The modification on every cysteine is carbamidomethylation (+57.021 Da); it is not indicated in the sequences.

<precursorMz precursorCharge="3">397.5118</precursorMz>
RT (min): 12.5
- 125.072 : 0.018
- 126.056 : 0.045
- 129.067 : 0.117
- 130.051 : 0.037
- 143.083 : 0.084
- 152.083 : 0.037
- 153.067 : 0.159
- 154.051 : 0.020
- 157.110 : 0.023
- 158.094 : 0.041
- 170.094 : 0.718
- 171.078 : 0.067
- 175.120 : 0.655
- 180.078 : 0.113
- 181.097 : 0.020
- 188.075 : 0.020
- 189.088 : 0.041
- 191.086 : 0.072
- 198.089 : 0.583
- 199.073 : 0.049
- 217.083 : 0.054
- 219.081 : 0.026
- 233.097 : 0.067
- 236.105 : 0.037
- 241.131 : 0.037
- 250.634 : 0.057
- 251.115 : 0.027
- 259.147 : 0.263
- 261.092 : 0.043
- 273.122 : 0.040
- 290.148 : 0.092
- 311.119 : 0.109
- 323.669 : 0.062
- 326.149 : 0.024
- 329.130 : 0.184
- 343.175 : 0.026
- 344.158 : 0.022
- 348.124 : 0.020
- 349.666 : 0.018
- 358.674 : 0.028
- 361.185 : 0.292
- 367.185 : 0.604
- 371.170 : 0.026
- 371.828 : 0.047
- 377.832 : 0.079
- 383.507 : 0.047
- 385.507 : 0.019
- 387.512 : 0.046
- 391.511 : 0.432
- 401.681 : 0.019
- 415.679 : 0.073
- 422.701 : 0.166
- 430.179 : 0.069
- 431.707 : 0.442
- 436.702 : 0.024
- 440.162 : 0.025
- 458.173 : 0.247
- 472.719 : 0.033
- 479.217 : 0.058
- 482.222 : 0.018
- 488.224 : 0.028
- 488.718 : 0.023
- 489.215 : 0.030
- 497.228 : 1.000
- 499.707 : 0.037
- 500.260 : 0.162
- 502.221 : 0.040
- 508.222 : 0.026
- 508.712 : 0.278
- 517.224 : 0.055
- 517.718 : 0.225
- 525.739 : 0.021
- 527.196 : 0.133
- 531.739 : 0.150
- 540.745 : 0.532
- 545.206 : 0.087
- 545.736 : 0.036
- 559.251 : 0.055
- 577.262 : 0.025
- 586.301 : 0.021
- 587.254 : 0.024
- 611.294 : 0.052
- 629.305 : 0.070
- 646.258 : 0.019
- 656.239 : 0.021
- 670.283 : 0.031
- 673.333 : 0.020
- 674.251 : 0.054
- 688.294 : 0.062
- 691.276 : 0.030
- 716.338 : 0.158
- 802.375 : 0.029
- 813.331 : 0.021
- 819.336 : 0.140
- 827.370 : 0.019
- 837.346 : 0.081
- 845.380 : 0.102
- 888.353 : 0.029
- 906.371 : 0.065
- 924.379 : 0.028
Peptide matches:
1. QS(-18.01)MESERADR, good
Formula: C45H75N17O19S; Calculated mass: 1189.5146 Da; Explained intensity: 73%; Cleavages seen: 9 of 9; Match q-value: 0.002; Neutral mass: 1189.514 Da; Stretches of unproven order: none
Fragment annotation: 157.11 = y_1-H2O, 158.09 = y_1-NH3, 170.09 = a_2, 175.12 = y_1, 180.08 = b_2-H2O, 181.10 = y_3^2, 189.09 = internal-ES-CO, 198.09 = b_2, 199.07 = internal-ES-H2O, 217.08 = internal-ES, 233.10 = internal-ME-CO, 250.63 = y_4-NH3^2, 259.15 = y_4^2, 261.09 = internal-ME, 273.12 = y_2-NH3, 290.15 = y_2, 311.12 = b_3-H2O, 323.67 = y_5^2, 329.13 = b_3, 343.18 = y_3-H2O, 344.16 = y_3-NH3, 348.12 = internal-MES, 358.67 = y_6-NH3^2, 361.19 = y_3, 367.19 = y_6^2, 391.51 = p-H2O^3, 415.68 = b_7^2, 422.70 = y_7-H2O^2, 430.18 = a_4, 431.71 = y_7^2, 440.16 = b_4-H2O, 458.17 = b_4, 488.22 = y_8-H2O^2, 488.72 = y_8-NH3^2, 497.23 = y_8^2, 499.71 = b_9-H2O^2, 500.26 = y_4-NH3, 508.71 = b_9^2, 527.20 = b_5-H2O, 531.74 = y_9^2, 545.21 = b_5, 629.31 = y_5-NH3, 646.26 = a_6, 656.24 = b_6-H2O, 674.25 = b_6, 716.34 = y_6-NH3, 813.33 = b_7-NH3, 845.38 = y_7-NH3

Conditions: Protein cleavage by trypsin. Acquired on Orbitrap Exploris 480 with HCD.